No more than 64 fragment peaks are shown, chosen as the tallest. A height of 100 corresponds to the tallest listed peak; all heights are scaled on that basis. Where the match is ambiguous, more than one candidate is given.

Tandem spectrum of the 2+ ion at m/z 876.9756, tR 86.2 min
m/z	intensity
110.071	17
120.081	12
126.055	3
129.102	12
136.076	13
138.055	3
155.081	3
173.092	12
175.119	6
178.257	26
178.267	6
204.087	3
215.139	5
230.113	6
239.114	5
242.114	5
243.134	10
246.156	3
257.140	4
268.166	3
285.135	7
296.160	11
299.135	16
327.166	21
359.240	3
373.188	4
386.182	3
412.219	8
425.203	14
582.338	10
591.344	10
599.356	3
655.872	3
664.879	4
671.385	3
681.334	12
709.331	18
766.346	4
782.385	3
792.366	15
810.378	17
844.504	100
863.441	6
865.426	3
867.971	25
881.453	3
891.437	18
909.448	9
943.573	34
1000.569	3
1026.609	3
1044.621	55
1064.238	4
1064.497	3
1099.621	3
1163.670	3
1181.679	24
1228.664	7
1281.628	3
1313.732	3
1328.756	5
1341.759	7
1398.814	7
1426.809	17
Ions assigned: 110.071 [imm(H)], 120.081 [imm(F)], 155.081 [a2], 175.119 [y1], 215.139 [int(LE-CO)], 239.114 [int(HT)], 243.134 [int(LE)], 246.156 [y2], 257.140 [int(FH-CO)], 268.166 [a3], 285.135 [int(FH)], 296.160 [b3], 359.240 [y3], 373.188 [int(PFQ)], 386.182 [int(FHT)], 425.203 [b4], 582.338 [y10-H2O++], 591.344 [y10++], 599.356 [int(PFQLL)], 655.872 [y11-H2O++], 664.879 [y11++], 681.334 [a6], 709.331 [b6], 782.385 [a7], 792.366 [b7-H2O], 810.378 [b7], 844.504 [y7], 867.971 [prec-H2O++], 881.453 [a8], 891.437 [b8-H2O], 909.448 [b8], 943.573 [y8], 1026.609 [y9-H2O], 1044.621 [y9], 1163.670 [y10-H2O], 1181.679 [y10], 1281.628 [b11], 1328.756 [y11]
Putative peptide: (pyro)-QALEFHTVPFQLLAR (0.99)
Modified residues: cyclisation to pyroglutamate on the N-terminus
Formula: C83H125N21O21
Precursor error: +0.4 ppm
Explained intensity: 71%
Backbone bonds with an ion: 10 of 14
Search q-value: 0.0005
Protein's organism: Homo sapiens
Precursor neutral mass: 1751.937 Da
Stretches of unproven order: Q1-L3, P9-Q11

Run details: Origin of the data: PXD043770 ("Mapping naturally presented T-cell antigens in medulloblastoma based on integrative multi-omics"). The sample was taken from Homo sapiens. The sample: material: brain tumor tissue; clinical group: medulloblastoma; extract: HLA class II immunoprecipitation (Tü39 and L243). No protease step here; the peptides were measured undigested. The mass spectrometer used was Orbitrap Fusion Lumos, with HCD as the fragmentation method.